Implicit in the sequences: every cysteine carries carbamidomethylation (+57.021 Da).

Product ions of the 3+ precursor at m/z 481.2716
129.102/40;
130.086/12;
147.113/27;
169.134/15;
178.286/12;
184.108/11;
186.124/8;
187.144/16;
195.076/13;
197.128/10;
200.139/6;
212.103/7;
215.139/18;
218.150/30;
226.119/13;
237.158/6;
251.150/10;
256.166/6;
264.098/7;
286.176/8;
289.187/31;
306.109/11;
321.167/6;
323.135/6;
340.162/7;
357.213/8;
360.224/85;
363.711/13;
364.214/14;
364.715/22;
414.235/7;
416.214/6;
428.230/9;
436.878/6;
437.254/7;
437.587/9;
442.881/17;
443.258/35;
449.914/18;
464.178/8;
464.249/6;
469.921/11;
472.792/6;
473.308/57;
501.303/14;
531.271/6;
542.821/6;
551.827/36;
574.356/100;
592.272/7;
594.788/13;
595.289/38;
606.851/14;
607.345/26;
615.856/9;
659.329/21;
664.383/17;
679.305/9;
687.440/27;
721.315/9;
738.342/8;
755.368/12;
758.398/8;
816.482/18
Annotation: [(147.113, "y1 +K"), (218.150, "y2 +A"), (289.187, "y3 +A"), (360.224, "y4 +A"), (473.308, "y5 +I"), (237.158, "y5^2"), (574.356, "y6 +T"), (687.440, "y7 +I"), (816.482, "y8 +E"), (472.792, "y9^2 +K"), (501.303, "y10^2 +G"), (551.827, "y11^2 +T"), (615.856, "y12^2 +Q"), (664.383, "y13^2 +P"), (443.258, "y13^3"), (212.103, "b2 +NP"), (340.162, "b3 +Q"), (755.368, "b7"), (129.102, "y1-18"), (130.086, "y1-17"), (200.139, "y2-18"), (542.821, "y11-18^2"), (606.851, "y12-18^2"), (607.345, "y12-17^2"), (195.076, "b2-17"), (323.135, "b3-17"), (738.342, "b7-17"), (184.108, "a2"), (186.124, "GK internal"), (187.144, "IT-28 internal"), (197.128, "IT-18 internal"), (215.139, "IT internal"), (226.119, "PQ internal"), (256.166, "IAA internal"), (286.176, "TIA internal"), (357.213, "TIAA internal"), (416.214, "TGKE internal")]
ID: NPQTGKEITIAAAK (confidence 0.99)
PTMs: none
Explained intensity: 70%
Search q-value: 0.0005
Protein match: DNA-binding protein HU-beta (hupB, P0ACF6)
Location: 62-75
Organism: Escherichia coli
Neutral mass: 1440.793 Da
Order taken from the database: none

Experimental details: This sample is of Escherichia coli origin. Experimental condition: run type: fraction series; strain: K12; material: affinity pull-down eluate from cell lysate; genotype: SPA-tagged rpoB; treatment: anti-FLAG pull-down, bait RpoB; extract: sulfo-SDA crosslinked tryptic peptides, peptide size exclusion fraction; fraction: SEC fraction 11. The proteins underwent trypsin digestion. Tandem mass spectra were obtained on Orbitrap Fusion Lumos.